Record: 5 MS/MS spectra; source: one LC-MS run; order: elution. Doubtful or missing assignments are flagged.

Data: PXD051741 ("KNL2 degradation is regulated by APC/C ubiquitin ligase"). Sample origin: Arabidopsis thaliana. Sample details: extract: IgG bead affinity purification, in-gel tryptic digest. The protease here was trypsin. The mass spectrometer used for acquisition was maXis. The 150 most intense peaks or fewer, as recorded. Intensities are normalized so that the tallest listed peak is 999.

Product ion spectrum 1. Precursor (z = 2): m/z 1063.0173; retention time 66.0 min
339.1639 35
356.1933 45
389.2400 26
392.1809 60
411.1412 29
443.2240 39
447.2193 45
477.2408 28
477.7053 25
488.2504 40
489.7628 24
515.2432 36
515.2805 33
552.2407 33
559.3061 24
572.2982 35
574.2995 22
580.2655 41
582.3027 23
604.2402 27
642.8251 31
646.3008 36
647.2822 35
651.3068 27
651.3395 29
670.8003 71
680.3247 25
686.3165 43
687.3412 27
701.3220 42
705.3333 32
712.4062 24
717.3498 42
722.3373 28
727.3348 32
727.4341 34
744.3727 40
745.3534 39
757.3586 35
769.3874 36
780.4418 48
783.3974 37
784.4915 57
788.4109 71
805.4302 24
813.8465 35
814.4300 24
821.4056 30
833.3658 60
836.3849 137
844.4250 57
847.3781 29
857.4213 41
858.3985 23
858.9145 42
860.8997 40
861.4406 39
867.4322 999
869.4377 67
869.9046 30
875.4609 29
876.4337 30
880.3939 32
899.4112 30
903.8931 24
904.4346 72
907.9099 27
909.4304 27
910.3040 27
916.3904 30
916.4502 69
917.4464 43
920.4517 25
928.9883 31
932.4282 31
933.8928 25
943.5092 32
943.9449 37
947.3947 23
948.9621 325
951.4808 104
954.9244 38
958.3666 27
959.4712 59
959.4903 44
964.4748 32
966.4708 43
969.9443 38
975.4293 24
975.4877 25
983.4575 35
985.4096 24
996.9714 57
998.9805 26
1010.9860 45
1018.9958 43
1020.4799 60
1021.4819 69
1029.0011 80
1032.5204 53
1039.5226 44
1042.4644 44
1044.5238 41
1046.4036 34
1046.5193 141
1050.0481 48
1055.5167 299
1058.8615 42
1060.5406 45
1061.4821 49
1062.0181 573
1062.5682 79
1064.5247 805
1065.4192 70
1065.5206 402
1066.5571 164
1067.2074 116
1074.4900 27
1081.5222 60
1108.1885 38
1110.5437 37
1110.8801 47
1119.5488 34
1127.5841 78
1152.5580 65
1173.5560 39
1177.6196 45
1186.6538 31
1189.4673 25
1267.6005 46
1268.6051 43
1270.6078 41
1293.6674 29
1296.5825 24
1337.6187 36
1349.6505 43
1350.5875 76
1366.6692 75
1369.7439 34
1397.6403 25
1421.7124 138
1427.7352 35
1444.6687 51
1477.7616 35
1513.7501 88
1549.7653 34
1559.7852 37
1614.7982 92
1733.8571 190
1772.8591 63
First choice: DLYPSQEDLLYEEELLR
Confidence: probable
Peaks accounted for:
  392.1809 b3
  686.3165 b6-H2O
  788.4109 y6
  833.3658 b7
  858.9145 y14-NH3 2+
  867.4322 y14 2+
  948.9621 y15 2+
  951.4808 y7
  1337.6187 b11
  1421.7124 y11
  1549.7653 y12
  1733.8571 y14

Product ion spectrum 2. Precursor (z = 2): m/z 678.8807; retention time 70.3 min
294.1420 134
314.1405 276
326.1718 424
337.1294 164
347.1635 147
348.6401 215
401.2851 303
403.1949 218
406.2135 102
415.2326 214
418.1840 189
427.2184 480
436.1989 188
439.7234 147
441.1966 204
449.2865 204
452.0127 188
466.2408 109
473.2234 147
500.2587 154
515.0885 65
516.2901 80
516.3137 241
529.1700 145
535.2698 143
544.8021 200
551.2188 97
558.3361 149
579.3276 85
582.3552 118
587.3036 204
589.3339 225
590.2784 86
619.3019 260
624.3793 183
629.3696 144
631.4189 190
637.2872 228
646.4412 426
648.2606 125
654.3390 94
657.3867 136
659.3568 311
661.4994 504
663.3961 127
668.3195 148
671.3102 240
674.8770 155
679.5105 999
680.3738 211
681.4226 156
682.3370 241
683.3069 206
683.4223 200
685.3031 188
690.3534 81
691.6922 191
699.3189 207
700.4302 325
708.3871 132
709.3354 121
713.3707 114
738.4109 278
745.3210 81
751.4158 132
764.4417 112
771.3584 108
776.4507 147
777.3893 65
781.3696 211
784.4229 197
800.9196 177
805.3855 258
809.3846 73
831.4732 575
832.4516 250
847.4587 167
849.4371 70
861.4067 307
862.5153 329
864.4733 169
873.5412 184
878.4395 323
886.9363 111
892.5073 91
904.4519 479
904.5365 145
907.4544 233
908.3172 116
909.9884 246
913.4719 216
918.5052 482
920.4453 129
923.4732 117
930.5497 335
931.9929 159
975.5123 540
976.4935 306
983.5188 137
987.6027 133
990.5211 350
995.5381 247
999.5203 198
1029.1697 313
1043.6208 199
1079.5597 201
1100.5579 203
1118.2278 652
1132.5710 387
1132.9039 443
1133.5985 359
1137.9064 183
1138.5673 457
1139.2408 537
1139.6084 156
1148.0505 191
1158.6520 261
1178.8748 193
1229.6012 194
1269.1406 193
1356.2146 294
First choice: TPDLVMALDLLR
Confidence: probable
Peaks accounted for:
  401.2851 y3
  427.2184 b4
  516.3137 y4
  700.4302 y6
  831.4732 y7
  930.5497 y8
  1043.6208 y9
  1158.6520 y10

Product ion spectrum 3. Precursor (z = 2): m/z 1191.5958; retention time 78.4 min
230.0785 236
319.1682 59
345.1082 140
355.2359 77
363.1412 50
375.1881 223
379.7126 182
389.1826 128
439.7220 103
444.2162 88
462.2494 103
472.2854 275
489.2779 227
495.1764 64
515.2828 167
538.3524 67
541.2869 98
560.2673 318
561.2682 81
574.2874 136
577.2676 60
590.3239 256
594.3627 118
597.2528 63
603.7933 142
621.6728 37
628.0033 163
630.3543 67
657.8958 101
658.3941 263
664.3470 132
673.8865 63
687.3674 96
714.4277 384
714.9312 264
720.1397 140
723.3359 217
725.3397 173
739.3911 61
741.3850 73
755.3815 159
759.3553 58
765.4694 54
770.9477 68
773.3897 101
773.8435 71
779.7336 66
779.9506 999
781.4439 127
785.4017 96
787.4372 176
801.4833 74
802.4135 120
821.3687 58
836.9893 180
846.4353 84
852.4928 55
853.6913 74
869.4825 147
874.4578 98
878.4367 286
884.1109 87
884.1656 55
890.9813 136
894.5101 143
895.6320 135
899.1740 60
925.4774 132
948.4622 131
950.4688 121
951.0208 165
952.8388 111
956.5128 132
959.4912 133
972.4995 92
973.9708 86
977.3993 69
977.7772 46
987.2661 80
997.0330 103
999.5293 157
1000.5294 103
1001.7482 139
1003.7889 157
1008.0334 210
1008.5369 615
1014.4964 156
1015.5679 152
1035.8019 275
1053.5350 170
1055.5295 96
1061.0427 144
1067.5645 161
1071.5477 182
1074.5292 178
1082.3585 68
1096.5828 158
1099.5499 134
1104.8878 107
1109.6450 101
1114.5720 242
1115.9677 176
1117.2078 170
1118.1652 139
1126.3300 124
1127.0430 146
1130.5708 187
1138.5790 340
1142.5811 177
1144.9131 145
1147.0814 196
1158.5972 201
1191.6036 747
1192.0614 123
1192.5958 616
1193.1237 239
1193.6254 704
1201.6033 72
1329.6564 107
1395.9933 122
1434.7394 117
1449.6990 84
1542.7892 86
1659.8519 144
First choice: EFSPVYPLM[Oxidation]LQIGSSLTQENL
Confidence: probable
Peaks accounted for:
  375.1881 y3
  560.2673 b5
  561.2682 b5 isotope
  723.3359 b6
  948.4622 y9
  1191.6036 parent 2+
  1434.7394 b12
  1449.6990 y13
  1659.8519 y15

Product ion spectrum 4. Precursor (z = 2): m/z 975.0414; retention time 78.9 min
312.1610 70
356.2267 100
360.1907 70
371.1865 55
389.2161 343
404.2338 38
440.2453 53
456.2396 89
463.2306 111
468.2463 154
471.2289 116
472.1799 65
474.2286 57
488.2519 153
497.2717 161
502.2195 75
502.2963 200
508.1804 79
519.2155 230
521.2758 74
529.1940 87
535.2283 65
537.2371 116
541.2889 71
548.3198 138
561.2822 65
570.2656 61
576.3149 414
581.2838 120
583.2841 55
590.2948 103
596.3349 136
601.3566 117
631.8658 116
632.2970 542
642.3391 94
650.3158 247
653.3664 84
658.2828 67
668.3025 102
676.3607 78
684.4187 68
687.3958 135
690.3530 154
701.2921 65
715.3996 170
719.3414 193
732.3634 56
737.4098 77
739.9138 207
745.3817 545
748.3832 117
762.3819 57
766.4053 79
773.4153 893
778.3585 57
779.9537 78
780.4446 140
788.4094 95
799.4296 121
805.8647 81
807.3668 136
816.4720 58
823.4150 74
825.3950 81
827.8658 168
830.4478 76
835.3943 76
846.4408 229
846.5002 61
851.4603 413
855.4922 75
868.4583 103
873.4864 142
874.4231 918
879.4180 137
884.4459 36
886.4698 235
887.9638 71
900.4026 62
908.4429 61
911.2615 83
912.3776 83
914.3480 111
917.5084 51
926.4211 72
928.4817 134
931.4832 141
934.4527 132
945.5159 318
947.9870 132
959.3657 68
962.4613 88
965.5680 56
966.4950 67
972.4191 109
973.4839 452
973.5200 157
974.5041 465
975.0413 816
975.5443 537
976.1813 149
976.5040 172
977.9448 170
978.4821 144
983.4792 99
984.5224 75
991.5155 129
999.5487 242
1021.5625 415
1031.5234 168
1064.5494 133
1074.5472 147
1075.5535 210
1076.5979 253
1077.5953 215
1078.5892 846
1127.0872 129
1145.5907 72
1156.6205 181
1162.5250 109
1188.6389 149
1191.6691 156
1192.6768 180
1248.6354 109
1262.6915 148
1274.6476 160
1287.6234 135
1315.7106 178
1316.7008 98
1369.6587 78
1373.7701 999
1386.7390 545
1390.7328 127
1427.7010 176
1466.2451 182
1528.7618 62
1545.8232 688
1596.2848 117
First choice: APFFLPSIPSLSGDILFK
Confidence: uncertain
Peaks accounted for:
  463.2306 b4
  548.3198 a5
  576.3149 b5
  687.3958 y13 2+
  855.4922 b8-H2O
  873.4864 b8
  975.0413 parent 2+
  975.5443 parent 2+ isotope
  1076.5979 y10
  1077.5953 y10 isotope
  1373.7701 y13

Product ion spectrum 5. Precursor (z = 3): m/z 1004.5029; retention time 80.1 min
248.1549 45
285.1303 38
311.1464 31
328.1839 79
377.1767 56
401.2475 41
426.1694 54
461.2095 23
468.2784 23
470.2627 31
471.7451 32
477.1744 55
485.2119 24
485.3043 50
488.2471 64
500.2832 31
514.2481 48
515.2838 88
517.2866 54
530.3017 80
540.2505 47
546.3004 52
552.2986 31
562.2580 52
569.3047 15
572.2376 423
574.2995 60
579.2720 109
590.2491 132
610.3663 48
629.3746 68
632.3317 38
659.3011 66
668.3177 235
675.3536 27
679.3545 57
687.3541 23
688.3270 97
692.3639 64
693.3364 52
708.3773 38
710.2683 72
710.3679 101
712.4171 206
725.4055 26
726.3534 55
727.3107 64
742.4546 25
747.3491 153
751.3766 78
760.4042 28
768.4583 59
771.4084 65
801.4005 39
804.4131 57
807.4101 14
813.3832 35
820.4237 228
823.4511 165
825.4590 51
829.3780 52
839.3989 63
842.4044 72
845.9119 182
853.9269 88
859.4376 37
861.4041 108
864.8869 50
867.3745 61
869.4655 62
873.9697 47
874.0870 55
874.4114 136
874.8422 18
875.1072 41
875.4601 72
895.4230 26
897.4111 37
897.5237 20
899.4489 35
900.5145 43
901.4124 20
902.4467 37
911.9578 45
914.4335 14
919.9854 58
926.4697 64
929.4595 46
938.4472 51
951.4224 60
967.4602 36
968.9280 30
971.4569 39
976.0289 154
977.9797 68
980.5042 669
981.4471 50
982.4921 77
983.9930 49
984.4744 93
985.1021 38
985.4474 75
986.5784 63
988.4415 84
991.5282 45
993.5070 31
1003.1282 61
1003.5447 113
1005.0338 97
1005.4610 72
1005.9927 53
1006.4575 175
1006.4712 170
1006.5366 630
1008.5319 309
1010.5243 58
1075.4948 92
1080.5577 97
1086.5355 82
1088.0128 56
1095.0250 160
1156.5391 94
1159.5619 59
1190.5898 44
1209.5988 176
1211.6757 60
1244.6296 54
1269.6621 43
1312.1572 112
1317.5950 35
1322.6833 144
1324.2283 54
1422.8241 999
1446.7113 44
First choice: [Gln->pyro-Glu]-QAVLDSLIQEELPVGTPGQQSSFNISDR
Confidence: probable
Peaks accounted for:
  377.1767 y3
  579.2720 b6-H2O
  668.3177 y12 2+
  692.3639 b7-H2O
  693.3364 b7-NH3
  710.3679 b7
  747.3491 y14 2+
  751.3766 y6
  823.4511 b8
  1080.5577 b10
  1095.0250 y20 2+
  1209.5988 b11
  1322.6833 b12